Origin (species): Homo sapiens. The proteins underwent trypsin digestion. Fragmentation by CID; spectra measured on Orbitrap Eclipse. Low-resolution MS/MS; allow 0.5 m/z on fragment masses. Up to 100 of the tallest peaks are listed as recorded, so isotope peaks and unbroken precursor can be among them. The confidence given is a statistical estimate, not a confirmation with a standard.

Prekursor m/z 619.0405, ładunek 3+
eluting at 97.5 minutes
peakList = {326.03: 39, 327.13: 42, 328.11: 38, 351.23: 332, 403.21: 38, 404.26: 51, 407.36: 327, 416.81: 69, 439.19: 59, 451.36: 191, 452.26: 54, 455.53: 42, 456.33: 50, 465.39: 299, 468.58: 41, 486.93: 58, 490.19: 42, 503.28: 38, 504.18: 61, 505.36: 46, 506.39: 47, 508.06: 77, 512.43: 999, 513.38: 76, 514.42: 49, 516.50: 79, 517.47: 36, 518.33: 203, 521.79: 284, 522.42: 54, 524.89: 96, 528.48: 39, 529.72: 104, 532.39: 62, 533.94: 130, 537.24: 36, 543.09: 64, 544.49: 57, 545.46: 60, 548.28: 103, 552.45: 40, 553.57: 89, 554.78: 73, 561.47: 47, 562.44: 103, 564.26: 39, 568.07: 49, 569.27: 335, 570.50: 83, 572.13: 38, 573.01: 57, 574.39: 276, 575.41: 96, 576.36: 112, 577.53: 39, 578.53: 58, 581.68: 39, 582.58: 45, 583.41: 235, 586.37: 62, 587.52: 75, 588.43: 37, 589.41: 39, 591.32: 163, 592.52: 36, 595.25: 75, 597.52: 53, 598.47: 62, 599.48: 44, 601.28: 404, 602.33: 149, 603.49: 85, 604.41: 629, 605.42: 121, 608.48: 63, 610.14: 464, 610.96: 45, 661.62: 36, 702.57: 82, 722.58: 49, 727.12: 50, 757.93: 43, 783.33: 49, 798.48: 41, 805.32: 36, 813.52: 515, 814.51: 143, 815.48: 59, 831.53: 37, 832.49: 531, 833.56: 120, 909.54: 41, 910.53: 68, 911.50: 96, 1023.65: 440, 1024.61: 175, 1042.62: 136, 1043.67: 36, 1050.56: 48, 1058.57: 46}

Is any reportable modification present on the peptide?
Yes, record a TMTpro tag on the N-terminus.

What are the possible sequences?
(tmtpro)-LSVPMPLPTVLLDR
P(correct): 99%

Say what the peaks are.
- 351.23: b4++
- 403.21: y3
- 407.36: y7++
- 465.39: b6++
- 512.43: y9++
- 521.79: b7++
- 576.36: a3
- 586.37: b3-H2O
- 604.41: b3
- 605.42: b3 iso1
- 813.52: y7
- 832.49: b5
- 833.56: b5 iso1
- 911.50: b6-H2O
- 1023.65: y9
- 1024.61: y9 iso1
- 1042.62: b7
- 1043.67: b7 iso1

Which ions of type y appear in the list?
y3, y7 and y9.

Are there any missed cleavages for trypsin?
The peptide contains none.

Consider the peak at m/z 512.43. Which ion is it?
m/z 512.43 represents y9++, namely the last 9 residues (PLPTVLLDR), charge 2+.

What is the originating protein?
DmX-like protein 2 (DMXL2, Q8TDJ6), residues 480 to 493.